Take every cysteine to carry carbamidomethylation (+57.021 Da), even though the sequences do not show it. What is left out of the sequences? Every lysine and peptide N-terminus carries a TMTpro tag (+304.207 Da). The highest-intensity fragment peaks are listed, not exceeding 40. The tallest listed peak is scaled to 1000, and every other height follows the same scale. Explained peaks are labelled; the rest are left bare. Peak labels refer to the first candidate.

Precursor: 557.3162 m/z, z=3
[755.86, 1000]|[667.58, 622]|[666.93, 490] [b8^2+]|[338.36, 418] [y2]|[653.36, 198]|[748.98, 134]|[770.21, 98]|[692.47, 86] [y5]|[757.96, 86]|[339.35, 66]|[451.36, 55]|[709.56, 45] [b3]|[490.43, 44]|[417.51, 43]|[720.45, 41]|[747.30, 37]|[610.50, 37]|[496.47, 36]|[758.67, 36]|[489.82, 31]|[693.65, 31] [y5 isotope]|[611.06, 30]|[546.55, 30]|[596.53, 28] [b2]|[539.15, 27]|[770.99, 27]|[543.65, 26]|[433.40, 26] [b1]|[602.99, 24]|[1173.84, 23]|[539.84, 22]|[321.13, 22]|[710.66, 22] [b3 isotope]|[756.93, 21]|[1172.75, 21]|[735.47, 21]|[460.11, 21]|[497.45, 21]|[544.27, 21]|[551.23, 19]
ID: QYLLRPQEYR [secure]
PTMs: only the fixed ones; Molecular formula: C70[13C]7H121N19[15N]2O20; Calculated mass: 1668.9272 Da; Intensity explained: 28%; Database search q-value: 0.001; Taxon: Mus musculus; Neutral mass: 1668.927 Da; Residues whose order the peaks leave open: L4-R5, P6-E8, Y9-R10

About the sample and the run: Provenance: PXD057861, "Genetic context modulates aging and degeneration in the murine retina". Source species: Mus musculus. Proteolytic enzyme: trypsin. The fragmentation method was CID, and the measurements were made on Orbitrap Eclipse. Fragment m/z values are accurate only to about 0.5.